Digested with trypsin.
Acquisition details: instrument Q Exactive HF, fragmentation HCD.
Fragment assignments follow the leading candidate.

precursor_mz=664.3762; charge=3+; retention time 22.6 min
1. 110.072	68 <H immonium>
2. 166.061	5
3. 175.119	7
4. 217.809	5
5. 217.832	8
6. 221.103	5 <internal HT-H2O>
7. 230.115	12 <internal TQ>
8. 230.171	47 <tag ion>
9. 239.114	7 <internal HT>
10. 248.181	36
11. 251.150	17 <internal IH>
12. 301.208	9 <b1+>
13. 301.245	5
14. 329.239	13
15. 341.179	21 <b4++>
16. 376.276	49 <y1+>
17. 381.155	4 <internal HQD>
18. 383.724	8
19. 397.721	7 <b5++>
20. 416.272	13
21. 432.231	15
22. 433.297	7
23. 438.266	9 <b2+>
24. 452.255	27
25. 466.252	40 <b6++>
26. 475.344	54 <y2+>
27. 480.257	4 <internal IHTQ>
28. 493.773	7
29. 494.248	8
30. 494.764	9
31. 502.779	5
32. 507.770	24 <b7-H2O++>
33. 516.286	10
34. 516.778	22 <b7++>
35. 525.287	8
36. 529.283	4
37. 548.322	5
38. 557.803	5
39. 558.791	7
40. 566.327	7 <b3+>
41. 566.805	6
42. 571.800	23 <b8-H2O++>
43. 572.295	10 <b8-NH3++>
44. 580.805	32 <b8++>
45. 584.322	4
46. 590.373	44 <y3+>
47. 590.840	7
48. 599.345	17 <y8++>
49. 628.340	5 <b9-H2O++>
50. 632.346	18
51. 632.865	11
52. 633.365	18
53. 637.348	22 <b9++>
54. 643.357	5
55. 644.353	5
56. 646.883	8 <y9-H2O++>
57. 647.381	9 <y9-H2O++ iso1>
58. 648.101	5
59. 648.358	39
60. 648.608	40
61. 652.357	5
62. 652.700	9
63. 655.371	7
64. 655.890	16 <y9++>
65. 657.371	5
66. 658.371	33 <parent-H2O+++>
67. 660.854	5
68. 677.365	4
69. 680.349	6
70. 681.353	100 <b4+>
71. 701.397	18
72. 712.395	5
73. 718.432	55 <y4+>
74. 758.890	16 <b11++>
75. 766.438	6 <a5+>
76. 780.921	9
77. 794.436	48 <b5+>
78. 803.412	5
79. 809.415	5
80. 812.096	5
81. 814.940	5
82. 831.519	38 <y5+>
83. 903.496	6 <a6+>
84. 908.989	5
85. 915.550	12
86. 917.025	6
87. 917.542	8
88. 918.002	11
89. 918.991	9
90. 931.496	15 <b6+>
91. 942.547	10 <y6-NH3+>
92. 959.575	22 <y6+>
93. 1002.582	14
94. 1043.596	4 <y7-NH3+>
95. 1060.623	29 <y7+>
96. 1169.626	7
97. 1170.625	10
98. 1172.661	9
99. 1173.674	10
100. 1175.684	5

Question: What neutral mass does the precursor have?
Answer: Neutral mass: 1990.107 Da; formula: (m/z − 1.00728) × 3.

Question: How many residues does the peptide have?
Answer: 13 residues long.

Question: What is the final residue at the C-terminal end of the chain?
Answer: K (lysine).

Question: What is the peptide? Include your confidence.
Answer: (+229.16)-AHQDIHTQLQDVK(+229.16) (99%)

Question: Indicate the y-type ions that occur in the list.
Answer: y1, y2, y3, y4, y5, y6, y7, y8 and y9.

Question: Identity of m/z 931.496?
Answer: m/z 931.496 is labelled b6+, which refers to the first 6 residues (AHQDIH), charge 1+.